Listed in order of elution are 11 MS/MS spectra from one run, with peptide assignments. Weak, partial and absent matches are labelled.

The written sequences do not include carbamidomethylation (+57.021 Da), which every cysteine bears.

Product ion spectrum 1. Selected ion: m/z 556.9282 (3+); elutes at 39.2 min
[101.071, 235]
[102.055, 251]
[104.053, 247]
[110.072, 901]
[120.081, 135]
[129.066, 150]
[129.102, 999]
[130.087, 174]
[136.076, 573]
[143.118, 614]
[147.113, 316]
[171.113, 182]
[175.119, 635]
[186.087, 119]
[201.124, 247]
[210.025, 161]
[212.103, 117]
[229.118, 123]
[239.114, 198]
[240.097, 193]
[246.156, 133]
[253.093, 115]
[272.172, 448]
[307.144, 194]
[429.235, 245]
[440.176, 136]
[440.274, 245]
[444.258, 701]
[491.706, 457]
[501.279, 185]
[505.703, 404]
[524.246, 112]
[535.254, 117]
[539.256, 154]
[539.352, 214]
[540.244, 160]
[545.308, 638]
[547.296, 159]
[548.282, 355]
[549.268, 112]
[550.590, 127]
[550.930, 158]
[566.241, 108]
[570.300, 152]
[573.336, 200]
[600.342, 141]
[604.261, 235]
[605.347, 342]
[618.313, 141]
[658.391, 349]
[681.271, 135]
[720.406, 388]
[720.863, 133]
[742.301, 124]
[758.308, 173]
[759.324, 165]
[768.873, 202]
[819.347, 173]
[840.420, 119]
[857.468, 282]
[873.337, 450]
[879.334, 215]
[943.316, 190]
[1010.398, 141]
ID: MPEREDDHLTPATR selected as M+1, strong
Bonds covered: 7 of 13
Stretches of unproven order: P2-D6, P11-T13
Ion assignments: Imm-H 110.072, y4 444.258, y5 545.308, y1 175.119, b7 873.337, b8²⁺ 505.703, y6 658.391, Imm-E 102.055, Imm-M 104.053, b10-NH3²⁺ 604.261, y13²⁺ 768.873, b6 758.308, prec-NH3³⁺ 550.930, b8 1010.398, prec-H2O³⁺ 550.590, PEREDD internal 742.301

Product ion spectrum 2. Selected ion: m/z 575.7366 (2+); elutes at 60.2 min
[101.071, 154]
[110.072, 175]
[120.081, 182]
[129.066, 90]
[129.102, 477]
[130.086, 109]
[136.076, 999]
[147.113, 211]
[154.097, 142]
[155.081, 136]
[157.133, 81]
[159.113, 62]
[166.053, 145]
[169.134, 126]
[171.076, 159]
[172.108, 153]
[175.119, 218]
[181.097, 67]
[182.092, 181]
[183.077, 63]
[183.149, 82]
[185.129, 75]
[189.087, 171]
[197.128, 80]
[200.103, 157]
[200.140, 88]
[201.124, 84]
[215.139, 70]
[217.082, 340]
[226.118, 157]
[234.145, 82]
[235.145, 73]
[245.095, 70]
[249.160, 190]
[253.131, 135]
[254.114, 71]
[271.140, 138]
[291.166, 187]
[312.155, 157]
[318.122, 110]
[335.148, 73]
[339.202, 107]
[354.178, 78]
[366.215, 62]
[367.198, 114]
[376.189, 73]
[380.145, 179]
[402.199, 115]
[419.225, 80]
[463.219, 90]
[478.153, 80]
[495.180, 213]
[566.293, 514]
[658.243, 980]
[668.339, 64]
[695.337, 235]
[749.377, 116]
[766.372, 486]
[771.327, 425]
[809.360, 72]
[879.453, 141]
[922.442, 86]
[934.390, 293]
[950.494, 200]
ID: TDYIYCCR, very strong
Bonds covered: 6 of 7
Stretches of unproven order: T1-D2
Ion assignments: Imm-Y 136.076, y4 658.243, y5 771.327, b2 217.082, y6 934.390, y1 175.119, y3 495.180, b3 380.145, a2 189.087, y2-NH3 318.122, y3-NH3 478.153, y2 335.148

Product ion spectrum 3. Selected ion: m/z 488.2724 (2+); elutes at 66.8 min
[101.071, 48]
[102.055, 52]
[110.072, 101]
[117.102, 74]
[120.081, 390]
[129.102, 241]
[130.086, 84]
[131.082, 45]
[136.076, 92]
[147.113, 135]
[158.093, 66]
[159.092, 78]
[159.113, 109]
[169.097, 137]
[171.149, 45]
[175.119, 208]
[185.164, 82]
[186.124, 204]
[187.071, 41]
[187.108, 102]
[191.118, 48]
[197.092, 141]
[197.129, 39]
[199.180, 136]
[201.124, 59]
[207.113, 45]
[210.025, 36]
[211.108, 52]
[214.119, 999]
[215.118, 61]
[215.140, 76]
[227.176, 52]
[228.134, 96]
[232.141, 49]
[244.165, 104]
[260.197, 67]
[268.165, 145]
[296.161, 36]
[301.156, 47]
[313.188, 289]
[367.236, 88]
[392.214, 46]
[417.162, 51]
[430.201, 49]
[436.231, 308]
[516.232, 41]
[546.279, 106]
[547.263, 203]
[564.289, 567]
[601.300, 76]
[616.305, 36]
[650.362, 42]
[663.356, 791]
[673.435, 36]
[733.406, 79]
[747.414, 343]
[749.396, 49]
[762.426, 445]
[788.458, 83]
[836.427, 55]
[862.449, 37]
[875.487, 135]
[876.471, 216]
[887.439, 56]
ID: VNVVQGFGR, very strong
Bonds covered: 7 of 8
Stretches of unproven order: G6-F7
Ion assignments: b2 214.119, y6 663.356, y5 564.289, y7 762.426, Imm-F 120.081, y4 436.231, b3 313.188, y8 876.471, y1 175.119, a2 186.124, y5-NH3 547.263, b2-NH3 197.092, VQ internal 228.134, y1-NH3 158.093, y2 232.141, Imm-Q 101.071, b3-NH3 296.161

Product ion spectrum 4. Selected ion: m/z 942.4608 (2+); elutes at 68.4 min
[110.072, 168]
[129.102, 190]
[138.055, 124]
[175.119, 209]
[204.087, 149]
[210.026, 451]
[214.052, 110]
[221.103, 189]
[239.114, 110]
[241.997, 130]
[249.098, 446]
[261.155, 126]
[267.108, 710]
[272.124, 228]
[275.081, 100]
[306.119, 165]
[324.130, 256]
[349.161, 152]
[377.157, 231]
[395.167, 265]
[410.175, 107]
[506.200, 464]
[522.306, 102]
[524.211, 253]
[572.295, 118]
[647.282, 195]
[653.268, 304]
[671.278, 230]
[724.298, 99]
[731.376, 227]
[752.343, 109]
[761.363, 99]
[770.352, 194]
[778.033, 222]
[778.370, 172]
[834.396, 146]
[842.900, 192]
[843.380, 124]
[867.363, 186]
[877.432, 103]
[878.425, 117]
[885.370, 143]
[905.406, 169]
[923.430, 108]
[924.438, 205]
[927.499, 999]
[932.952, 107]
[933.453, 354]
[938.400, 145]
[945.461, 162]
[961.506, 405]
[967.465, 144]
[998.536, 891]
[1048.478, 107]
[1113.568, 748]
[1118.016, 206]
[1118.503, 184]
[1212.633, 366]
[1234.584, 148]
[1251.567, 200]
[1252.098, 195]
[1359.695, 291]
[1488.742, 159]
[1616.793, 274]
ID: Q[Deamidated]HGAEFVDAPVSGGVNAAR selected as M+1, strong
Bonds covered: 11 of 18
Stretches of unproven order: P10-V11, S12-A18
Ion assignments: y10 927.499, y11 998.536, y12 1113.568, b2 267.108, b5-H2O 506.200, b2-H2O 249.098, y13 1212.633, prec-H2O²⁺+i 933.453, b6-H2O 653.268, y14 1359.695, y17 1616.793, b4 395.167, b3 324.130, b5 524.211, b4-H2O 377.157, b6 671.278, y8 731.376, y1 175.119, b7 770.352, b8-H2O 867.363, Imm-H 110.072, b3-H2O 306.119, y15 1488.742, b9-H2O 938.400, b8 885.370, a2 239.114, prec-H2O²⁺ 932.952, y18²⁺ 877.432

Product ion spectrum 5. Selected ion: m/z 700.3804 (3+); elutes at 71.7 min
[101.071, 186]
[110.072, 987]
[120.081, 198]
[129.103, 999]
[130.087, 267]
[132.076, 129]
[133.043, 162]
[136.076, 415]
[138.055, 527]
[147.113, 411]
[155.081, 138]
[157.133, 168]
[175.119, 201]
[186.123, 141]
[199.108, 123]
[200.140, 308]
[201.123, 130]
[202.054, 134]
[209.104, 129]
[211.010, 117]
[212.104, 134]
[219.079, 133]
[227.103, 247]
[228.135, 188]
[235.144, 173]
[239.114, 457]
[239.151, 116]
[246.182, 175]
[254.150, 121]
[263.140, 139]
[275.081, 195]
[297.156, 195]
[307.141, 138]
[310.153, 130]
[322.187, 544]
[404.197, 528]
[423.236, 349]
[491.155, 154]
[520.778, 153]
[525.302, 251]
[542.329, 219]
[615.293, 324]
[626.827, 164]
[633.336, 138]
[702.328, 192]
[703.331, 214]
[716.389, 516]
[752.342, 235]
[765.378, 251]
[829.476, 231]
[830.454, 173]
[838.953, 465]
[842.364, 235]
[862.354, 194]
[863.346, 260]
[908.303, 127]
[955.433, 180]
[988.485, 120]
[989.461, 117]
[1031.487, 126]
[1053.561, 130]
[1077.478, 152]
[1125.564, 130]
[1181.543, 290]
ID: IAHTPGVAADLSHISSPAQVK, strong
Bonds covered: 8 of 20
Stretches of unproven order: I1-H3, P5-L11, S12-H13, P17-Q19
Ion assignments: y1-H2O 129.103, Imm-H 110.072, b3 322.187, y7 716.389, y17²⁺ 838.953, y1 147.113, b4 423.236, y1-NH3 130.087, y5-NH3 525.302, y8 829.476, y5 542.329, PAQ internal 297.156, GVA internal 228.135, Imm-Q 101.071, y2 246.182, a2 157.133, b13-H2O²⁺ 626.827, y10 1053.561, AHT internal 310.153, PGV internal 254.150

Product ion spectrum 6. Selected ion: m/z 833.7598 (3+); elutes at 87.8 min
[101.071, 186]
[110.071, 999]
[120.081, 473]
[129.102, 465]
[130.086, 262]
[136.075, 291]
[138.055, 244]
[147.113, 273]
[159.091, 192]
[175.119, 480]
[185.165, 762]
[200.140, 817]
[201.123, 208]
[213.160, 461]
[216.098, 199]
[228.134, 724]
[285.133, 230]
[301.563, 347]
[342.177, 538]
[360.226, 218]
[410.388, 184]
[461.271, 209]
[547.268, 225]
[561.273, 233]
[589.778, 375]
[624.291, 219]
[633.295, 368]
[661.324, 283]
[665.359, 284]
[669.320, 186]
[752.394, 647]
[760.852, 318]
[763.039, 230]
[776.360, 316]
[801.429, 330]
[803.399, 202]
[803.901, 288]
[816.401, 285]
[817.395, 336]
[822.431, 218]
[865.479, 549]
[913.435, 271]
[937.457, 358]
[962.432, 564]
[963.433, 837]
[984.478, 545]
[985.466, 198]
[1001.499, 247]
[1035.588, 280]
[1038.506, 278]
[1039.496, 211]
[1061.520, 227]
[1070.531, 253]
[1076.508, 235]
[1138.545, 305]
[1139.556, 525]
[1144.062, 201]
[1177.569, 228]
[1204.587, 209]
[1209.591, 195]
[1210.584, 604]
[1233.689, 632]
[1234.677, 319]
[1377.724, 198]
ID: LVFHCQQAHGSPTGIISGFTNVK selected as M+1, very strong
Bonds covered: 15 of 22
Stretches of unproven order: L1-V2, C5-Q7, P12-T13, G18-F19, T20-V22
Ion assignments: Imm-H 110.071, a2 185.165, y7 752.394, y12 1233.689, y8 865.479, b8 984.478, Imm-F 120.081, y1-H2O 129.102, b2 213.160, b10²⁺ 589.778, b11²⁺ 633.295, b18-NH3²⁺ 937.457, b15²⁺ 817.395, b14²⁺ 760.852, y6 665.359, y10 1035.588, y1 147.113, b7 913.435, y1-NH3 130.086, y19²⁺ 1001.499, b9²⁺ 561.273, FH internal 285.133, b20-NH3²⁺ 1061.520, b11-H2O²⁺ 624.291, b3 360.226, y4 461.271, IS internal 201.123, TN internal 216.098, y14 1377.724, Imm-Q 101.071

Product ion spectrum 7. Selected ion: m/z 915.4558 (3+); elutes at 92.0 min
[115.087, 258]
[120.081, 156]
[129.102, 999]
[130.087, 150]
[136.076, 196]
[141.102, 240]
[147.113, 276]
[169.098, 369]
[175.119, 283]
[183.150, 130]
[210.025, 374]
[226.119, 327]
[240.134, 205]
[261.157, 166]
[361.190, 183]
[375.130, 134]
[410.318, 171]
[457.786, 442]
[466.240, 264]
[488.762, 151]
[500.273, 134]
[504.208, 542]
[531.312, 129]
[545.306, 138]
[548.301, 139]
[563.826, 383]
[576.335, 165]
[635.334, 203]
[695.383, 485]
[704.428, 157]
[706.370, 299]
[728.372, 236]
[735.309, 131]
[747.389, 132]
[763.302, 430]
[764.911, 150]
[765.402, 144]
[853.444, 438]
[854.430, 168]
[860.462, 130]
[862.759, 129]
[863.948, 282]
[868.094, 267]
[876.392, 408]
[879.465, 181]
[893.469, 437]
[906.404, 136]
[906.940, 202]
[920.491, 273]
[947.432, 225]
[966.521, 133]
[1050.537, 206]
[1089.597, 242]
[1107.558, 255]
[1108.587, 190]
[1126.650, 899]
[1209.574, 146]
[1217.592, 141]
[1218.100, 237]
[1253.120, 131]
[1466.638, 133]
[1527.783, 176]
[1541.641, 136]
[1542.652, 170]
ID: AAPAGYDCVIAQGNTEPD[Methyl]PVKNTTLK, very weak
Ion assignments: y1-H2O 129.102, y10 1126.650, PAGYD internal 504.208, y10²⁺ 563.826, PAG internal 226.119, y16²⁺ 863.948, y1 147.113, y17²⁺ 920.491, y24³⁺ 868.094, a2 115.087, y20²⁺ 1107.558, y22²⁺+i 1218.100, b3 240.134, Imm-Y 136.076, y14 1527.783, y5 576.335, y6 704.428, y1-NH3 130.087, y22²⁺ 1217.592, DCV internal 375.130, y23²⁺ 1253.120

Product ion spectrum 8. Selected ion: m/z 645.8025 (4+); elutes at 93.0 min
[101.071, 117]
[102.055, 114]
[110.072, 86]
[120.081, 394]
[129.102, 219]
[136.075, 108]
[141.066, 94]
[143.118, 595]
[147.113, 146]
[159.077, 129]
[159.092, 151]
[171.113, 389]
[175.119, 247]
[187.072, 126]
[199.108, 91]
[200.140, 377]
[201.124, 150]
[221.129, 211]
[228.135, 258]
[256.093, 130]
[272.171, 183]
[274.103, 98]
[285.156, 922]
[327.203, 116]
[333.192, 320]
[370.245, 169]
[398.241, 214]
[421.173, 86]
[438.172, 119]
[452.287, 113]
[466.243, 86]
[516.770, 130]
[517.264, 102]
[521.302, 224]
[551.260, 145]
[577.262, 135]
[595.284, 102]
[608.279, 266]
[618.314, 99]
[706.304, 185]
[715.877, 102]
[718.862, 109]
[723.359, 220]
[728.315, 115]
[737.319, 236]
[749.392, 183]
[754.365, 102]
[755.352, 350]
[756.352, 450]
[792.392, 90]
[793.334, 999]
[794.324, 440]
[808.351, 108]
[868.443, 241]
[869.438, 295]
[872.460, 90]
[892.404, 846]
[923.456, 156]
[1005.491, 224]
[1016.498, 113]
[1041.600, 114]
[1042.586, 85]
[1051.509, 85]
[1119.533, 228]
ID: HGQDLGEASTFGQSLQEAGESFKR selected as M+1, strong
Bonds covered: 10 of 23
Stretches of unproven order: H1-D4, S9-T10, G12-L15, E17-K23
Ion assignments: b15-NH3²⁺ 756.352, Imm-F 120.081, b6 608.279, y1 175.119, b7 737.319, y8 923.456, b5 551.260, b4 438.172, Imm-Q 101.071, Imm-E 102.055, y13²⁺ 718.862, b8 808.351, y9-H2O²⁺ 517.264, y14²⁺ 792.392, Imm-H 110.072, y9 1051.509

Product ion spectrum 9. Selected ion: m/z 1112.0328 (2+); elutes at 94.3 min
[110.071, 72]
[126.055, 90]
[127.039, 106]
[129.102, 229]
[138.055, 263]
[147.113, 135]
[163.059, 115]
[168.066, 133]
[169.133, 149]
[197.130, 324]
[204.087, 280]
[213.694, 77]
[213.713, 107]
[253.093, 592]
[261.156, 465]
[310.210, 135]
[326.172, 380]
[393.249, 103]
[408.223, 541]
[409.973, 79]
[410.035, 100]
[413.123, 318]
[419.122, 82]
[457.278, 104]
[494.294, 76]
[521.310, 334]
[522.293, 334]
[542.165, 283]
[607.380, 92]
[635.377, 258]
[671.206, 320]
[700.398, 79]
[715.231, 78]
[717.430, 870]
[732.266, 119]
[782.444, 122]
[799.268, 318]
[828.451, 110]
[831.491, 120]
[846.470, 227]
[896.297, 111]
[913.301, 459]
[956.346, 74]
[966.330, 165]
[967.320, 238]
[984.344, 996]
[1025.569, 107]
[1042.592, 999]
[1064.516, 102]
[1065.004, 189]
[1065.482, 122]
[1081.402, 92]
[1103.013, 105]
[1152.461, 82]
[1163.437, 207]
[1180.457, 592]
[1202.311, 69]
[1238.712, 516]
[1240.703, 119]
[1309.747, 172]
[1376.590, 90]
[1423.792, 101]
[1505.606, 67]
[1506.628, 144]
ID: DHCEEQNAPVPVEPVIFNK selected as M+1, very strong
Bonds covered: 15 of 18
Stretches of unproven order: D1-H2, P11-V12, P14-V15
Ion assignments: y9 1042.592, b8 984.344, y6 717.430, b2 253.093, b10 1180.457, y3 408.223, y11 1238.712, y2 261.156, b7 913.301, PVE internal 326.172, PVPVE internal 522.293, y4 521.310, PV internal 197.130, b5 671.206, b3 413.123, b6 799.268, b4 542.165, PVEPVI internal 635.377, b8-NH3 967.320, y1-H2O 129.102, y7 846.470, b10-NH3 1163.437, y12 1309.747, b8-H2O 966.330, PV-CO internal 169.133, y1 147.113, PVI internal 310.210, y7-H2O 828.451, y9-NH3 1025.569, prec-NH3²⁺ 1103.013, PVIF internal 457.278, PVPV internal 393.249, y13 1423.792, b9 1081.402, b12 1376.590, CEE internal 419.122, y6-NH3 700.398, a8 956.346, Imm-H 110.071

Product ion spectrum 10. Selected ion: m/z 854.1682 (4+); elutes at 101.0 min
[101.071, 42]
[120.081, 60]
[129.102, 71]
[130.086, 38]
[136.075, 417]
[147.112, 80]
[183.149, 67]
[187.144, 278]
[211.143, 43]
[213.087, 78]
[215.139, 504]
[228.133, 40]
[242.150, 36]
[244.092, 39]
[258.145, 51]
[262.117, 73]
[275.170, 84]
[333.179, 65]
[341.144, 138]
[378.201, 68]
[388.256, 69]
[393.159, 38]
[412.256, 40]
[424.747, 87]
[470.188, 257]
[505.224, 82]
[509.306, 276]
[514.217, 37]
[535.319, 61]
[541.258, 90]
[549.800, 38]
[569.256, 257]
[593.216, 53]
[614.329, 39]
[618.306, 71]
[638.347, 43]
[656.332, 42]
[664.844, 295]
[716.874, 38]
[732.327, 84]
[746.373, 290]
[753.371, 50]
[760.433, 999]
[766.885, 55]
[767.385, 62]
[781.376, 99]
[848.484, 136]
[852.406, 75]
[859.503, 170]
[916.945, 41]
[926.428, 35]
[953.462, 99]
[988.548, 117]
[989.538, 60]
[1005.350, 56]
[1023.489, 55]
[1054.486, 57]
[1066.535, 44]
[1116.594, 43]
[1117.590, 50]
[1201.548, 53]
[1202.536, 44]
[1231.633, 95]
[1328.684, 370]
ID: none found

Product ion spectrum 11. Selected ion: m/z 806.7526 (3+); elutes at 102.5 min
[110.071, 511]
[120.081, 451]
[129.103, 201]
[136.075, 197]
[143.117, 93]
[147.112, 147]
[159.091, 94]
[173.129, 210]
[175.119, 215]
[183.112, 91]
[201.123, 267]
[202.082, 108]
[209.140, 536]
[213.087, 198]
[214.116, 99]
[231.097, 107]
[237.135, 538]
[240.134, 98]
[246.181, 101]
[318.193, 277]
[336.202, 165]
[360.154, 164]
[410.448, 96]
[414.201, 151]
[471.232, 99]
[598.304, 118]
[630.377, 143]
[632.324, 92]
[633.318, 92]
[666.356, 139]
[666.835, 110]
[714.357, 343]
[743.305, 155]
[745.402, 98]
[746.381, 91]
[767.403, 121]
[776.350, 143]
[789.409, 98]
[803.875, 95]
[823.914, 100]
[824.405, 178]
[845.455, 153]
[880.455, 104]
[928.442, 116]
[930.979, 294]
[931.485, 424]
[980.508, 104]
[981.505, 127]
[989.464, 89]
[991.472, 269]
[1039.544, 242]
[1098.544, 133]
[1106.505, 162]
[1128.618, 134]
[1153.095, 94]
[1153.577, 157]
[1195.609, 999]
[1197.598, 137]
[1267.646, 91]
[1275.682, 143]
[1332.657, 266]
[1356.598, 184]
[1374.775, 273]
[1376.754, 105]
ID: no confident match

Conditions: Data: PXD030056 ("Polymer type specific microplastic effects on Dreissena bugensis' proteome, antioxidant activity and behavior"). The sample originates from Dreissena rostriformis bugensis. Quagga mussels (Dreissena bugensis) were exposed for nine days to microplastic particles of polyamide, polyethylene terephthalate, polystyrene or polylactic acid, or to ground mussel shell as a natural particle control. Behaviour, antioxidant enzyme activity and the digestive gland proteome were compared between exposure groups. Sample conditions: material: digestive gland. Digestion protease: trypsin. The spectra were recorded on Q Exactive HF-X.